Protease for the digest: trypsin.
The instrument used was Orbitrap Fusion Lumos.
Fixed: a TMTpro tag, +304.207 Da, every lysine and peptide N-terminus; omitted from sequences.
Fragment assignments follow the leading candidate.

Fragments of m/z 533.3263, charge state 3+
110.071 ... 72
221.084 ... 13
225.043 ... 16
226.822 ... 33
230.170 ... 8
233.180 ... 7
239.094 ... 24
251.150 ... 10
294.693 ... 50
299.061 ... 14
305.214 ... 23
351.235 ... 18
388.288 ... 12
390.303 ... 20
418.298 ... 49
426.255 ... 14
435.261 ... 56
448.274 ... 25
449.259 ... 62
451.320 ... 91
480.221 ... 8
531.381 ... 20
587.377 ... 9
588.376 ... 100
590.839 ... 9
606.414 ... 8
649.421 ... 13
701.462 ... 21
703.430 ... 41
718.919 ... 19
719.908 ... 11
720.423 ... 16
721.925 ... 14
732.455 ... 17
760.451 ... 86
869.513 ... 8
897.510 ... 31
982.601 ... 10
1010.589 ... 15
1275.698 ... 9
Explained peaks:
| m/z | ion |
|---|---|
| 110.071 | H immonium |
| 251.150 | int(HL) |
| 294.693 | y2²⁺ |
| 305.214 | whole tag |
| 351.235 | y3²⁺ |
| 390.303 | a1 |
| 418.298 | b1 |
| 448.274 | y5²⁺ |
| 449.259 | b6²⁺ |
| 451.320 | y1 |
| 531.381 | b2 |
| 588.376 | y2 |
| 590.839 | y8²⁺ |
| 701.462 | y3 |
| 703.430 | b4 |
| 732.455 | a5 |
| 760.451 | b5 |
| 869.513 | a6 |
| 897.510 | b6 |
| 982.601 | a7 |
| 1010.589 | b7 |
Best hit: IIGN(deam)GHLHK
Match probability: 0.98
PTMs: deamidation on N4
Calculated mass: 1596.9597 Da
Error: -1.6 ppm
Share of listed intensity explained: 72%
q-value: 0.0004
Precursor neutral mass: 1596.957 Da